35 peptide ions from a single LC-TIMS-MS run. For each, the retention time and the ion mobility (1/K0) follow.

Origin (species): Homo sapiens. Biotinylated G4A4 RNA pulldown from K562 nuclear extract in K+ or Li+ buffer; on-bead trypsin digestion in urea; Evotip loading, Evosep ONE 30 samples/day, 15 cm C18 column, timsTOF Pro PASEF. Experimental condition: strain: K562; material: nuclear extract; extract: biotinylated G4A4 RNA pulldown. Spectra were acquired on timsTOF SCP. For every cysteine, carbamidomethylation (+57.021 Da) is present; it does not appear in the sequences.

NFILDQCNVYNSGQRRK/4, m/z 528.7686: 20.6 min, 1/K0 0.768
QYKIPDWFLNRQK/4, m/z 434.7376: 28.8 min, 1/K0 0.735
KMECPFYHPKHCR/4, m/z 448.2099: 9.9 min, 1/K0 0.736
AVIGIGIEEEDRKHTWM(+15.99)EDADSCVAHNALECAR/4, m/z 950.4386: 25.5 min, 1/K0 1.087
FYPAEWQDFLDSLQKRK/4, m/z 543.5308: 39.4 min, 1/K0 0.779
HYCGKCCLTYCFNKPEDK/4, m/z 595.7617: 15.9 min, 1/K0 0.890
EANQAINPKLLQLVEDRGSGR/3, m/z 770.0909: 29.3 min, 1/K0 0.966
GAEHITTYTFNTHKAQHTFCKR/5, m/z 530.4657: 14.3 min, 1/K0 0.818
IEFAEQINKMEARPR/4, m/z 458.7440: 22.6 min, 1/K0 0.772
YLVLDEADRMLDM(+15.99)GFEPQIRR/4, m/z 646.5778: 37.2 min, 1/K0 0.892
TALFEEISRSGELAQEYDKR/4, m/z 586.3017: 30.7 min, 1/K0 0.855
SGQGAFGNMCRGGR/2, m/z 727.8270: 13.9 min, 1/K0 0.998
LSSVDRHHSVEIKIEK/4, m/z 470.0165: 12.9 min, 1/K0 0.778
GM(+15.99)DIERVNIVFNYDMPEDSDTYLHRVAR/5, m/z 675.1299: 30.8 min, 1/K0 0.938
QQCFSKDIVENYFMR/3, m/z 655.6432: 32.0 min, 1/K0 0.919
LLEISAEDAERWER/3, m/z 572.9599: 28.2 min, 1/K0 0.854
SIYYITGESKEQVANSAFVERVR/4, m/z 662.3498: 25.7 min, 1/K0 0.911
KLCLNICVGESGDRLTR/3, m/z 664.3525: 23.3 min, 1/K0 0.941
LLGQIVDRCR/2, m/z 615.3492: 18.1 min, 1/K0 0.933
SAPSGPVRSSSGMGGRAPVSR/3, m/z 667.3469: 11.2 min, 1/K0 0.937
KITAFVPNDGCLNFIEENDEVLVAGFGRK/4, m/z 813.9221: 40.2 min, 1/K0 0.984
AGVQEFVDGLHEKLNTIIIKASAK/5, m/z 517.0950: 41.6 min, 1/K0 0.796
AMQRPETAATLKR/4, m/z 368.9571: 10.6 min, 1/K0 0.715
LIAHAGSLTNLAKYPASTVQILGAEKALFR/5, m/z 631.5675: 35.8 min, 1/K0 0.933
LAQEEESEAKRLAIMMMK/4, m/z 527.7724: 31.0 min, 1/K0 0.837
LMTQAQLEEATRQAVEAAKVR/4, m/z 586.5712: 31.3 min, 1/K0 0.847
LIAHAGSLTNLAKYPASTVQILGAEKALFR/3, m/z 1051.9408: 35.8 min, 1/K0 1.246
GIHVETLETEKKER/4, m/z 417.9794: 12.2 min, 1/K0 0.722
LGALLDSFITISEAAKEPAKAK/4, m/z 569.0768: 37.2 min, 1/K0 0.854
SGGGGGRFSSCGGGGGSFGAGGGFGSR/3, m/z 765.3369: 18.8 min, 1/K0 0.857
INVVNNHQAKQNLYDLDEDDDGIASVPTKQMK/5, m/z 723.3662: 23.3 min, 1/K0 0.989
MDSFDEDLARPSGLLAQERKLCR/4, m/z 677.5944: 27.9 min, 1/K0 0.906
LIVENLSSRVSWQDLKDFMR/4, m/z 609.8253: 38.7 min, 1/K0 0.829
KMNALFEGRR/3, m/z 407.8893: 14.2 min, 1/K0 0.727
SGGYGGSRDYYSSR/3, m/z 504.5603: 12.8 min, 1/K0 0.767